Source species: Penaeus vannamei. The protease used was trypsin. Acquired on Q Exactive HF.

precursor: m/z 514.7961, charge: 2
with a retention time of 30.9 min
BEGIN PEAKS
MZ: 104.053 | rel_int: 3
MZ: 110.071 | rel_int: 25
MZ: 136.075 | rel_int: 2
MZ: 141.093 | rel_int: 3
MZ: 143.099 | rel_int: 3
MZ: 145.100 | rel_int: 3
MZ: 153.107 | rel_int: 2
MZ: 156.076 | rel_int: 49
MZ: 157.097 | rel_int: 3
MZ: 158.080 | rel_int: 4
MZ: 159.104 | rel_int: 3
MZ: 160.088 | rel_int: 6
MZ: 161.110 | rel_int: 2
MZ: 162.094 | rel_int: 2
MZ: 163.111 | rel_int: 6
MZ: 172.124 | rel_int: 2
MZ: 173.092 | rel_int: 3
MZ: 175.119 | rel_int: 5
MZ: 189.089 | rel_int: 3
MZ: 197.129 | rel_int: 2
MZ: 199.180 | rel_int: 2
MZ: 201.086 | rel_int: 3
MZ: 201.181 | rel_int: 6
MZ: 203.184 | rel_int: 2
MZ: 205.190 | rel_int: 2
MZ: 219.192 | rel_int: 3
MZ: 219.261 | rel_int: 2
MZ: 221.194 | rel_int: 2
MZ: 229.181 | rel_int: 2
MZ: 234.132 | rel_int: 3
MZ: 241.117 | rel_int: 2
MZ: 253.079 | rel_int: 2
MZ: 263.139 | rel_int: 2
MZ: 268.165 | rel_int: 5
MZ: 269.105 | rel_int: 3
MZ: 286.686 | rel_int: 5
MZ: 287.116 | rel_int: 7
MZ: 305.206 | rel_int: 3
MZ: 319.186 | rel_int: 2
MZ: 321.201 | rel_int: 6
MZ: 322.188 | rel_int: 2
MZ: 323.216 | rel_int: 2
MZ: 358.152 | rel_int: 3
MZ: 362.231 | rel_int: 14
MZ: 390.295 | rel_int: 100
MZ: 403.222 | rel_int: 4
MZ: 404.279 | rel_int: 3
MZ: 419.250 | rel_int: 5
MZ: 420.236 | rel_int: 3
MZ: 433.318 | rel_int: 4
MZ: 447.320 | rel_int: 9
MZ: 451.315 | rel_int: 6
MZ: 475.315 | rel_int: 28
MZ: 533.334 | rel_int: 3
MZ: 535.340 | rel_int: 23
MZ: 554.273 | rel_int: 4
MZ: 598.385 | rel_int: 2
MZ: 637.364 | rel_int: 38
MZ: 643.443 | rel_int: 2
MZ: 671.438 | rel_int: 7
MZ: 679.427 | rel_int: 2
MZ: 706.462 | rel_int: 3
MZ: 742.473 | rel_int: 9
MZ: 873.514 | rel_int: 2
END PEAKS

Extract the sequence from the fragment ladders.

The precursor ion (m/z 514.7961, charge 2+) has a neutral mass of 1027.578 Da.

y series, read from the C-terminus, beginning at water plus a proton (19.018):
y1 156.076: +137.058 = H
y2 287.116: +131.040 = M
y3 358.152: +71.036 = A
y5 554.273: +196.121 = a gap that may be P + V (this step gives no order)
Last y ion to whole peptide (MH+): 474.31 = a gap that may be A + V, or G + L/I, after taking off the terminal +304.21 (this step gives no order)

For the b series, read from the N-terminus and start from a proton (1.007):
b1 362.231: +361.224 = G with the terminal +304.21
b2 475.315: +113.084 = L/I
b4 671.438: +196.123 = a gap that may be P + V (this step gives no order)
b5 742.473: +71.035 = A
b6 873.514: +131.041 = M
End of the b ladder to MH+ - H2O: 137.06 = H

Sequence with mass gaps: (itraq8)-GL[196.123]AMH. Mass does not tell L from I, so L stands for either.

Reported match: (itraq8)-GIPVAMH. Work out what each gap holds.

The gap of 196.123 is PV, calculated 196.121.
Whole peptide: calculated 1027.579 Da, measured 1027.578.

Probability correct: 95%
Matched peaks: 156.076 is y(1) | 475.315 is b(2) | 110.071 is immonium H | 362.231 is b(1) | 742.473 is b(5) | 447.320 is a(2) | 287.116 is y(2) | 671.438 is b(4) | 268.165 is PVA internal | 554.273 is y(5) | 358.152 is y(3) | 104.053 is immonium M | 269.105 is y(2)-H2O | 643.443 is a(4) | 873.514 is b(6)